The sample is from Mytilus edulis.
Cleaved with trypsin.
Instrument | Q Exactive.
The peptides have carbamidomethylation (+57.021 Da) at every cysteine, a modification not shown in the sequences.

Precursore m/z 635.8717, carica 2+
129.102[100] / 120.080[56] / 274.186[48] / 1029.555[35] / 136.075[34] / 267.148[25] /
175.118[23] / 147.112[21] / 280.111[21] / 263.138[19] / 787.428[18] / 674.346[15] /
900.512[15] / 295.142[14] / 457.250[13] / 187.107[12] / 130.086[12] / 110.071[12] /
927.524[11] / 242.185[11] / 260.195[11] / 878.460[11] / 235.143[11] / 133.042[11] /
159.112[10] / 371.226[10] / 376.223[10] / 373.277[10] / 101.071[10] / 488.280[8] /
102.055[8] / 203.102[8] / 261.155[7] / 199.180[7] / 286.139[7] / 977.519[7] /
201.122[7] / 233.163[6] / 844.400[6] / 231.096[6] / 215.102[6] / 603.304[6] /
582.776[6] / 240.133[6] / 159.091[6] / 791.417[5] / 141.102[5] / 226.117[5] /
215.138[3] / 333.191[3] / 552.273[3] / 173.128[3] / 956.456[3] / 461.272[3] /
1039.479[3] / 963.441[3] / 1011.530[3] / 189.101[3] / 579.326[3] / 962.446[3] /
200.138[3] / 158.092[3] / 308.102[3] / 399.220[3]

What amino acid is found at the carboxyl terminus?
That is arginine (R).

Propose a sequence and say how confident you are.
IKEILADVDVR (confidence 99%)

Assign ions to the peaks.
y2+ 274.186, y9+ 1029.555, y1+ 175.118, y7+ 787.428, y6+ 674.346, y8+ 900.512, b2+ 242.185, b3+ 371.226, y4+ 488.280, imm E 102.055, ADV internal 286.139, y5+ 603.304, y10++ 579.326, y1-NH3+ 158.092, LADV internal 399.220

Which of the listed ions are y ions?
y1, y2, y4, y5, y6, y7, y8, y9 and y10.

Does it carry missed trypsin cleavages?
1; cleavage was missed after K2.

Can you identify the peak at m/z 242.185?
The annotation at m/z 242.185 is b2+, which stands for the first 2 residues (IK), charge 1+.

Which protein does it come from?
PPM1B (MEDL_4561, A0A8S3Q2U8), residues 323 to 333.